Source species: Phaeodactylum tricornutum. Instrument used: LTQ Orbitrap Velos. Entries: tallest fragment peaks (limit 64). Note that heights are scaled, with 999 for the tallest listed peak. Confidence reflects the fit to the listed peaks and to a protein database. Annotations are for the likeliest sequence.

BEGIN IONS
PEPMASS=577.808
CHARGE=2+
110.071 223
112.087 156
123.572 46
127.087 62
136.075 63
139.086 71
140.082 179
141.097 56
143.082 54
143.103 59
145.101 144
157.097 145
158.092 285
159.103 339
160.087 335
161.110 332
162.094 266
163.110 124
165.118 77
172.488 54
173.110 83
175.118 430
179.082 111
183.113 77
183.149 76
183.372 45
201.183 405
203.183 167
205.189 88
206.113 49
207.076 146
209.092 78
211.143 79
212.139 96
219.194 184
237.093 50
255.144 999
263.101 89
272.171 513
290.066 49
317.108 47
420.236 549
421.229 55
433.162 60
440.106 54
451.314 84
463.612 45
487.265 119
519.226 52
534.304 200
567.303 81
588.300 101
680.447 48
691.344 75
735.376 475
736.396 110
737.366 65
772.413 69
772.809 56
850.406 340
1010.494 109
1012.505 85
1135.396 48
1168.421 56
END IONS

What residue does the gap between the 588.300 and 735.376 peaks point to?
The residue mass of phenylalanine (F) is 147.068, which matches the gap of 147.076.

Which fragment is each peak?
175.118 (y1 +R), 272.171 (y2 +P), 487.265 (y4 +SQ), 588.300 (y5 +T), 735.376 (y6 +F), 420.236 (b1 +(itraq8)-D), 567.303 (b2 +F), 158.092 (y1-NH3), 255.144 (y2-NH3), 737.366 (b4-H2O), 112.087 (imm. R-NH3)

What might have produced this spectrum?
(itraq8)-DFTSQPR (very high)

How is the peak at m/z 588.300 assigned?
The ion y5 accounts for m/z 588.300: the last 5 residues (TSQPR), charge 1+.

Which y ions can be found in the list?
y1, y2, y4, y5 and y6.

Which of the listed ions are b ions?
b1 and b2.